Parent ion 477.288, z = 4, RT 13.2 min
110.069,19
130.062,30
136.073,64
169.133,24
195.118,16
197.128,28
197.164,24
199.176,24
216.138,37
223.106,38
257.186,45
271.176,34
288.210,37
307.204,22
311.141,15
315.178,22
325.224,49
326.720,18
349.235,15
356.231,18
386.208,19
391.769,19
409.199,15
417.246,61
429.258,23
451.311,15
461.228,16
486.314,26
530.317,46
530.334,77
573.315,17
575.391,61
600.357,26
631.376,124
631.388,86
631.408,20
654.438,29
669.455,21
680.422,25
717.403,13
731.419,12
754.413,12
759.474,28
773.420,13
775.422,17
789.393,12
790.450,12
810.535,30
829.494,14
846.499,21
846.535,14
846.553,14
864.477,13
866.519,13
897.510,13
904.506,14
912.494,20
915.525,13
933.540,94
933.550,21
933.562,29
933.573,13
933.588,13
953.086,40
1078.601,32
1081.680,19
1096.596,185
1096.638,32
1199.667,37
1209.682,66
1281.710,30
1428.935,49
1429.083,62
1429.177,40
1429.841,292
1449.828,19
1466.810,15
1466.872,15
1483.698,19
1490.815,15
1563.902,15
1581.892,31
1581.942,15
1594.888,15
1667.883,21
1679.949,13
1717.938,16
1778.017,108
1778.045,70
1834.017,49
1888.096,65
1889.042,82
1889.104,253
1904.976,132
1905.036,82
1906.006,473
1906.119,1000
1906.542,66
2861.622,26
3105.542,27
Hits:
- KPVKMLIYSSKTLELR | secure
Mods: none
Molecular formula: C87H152N22O23S
Explained intensity: 41%
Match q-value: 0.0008
Source protein: Golgi reassembly-stacking protein 2 (GORASP2, Q9H8Y8)
Location: 65-80
Taxon: Homo sapiens
Measured neutral mass: 1905.123 Da
Stretches of unproven order: P2-V3, K4-L6
Peaks accounted for: 136.073: Y immonium, 271.176: y2-17, 288.210: y2, 307.204: b3-18, 325.224: b3, 349.235: b6(2+), 417.246: y3, 486.314: KMLI internal, 530.334: y4, 631.376: y5, 680.422: b6-17, 759.474: y6, 810.535: b7, 829.494: y7-17, 846.499: y7, 866.519: b15(2+), 915.525: y8-18, 933.540: y8, 1078.601: y9-18, 1096.596: y9, 1209.682: y10, 1563.902: y13-18, 1581.892: y13, 1778.017: y15, 1906.119: p

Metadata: This one is from Homo sapiens. Recorded for this sample: run type: fraction series; strain: IHW09061; material: HLA-homozygous B lymphoblastoid cells; medium: RPMI with 15% fetal bovine serum and sodium pyruvate; extract: HLA-DQ-bound peptides (SPVL3 antibody affinity eluate); fraction: RP-HPLC fraction 21. No digest: the peptides were measured without adding a protease. Run on TripleTOF 5600.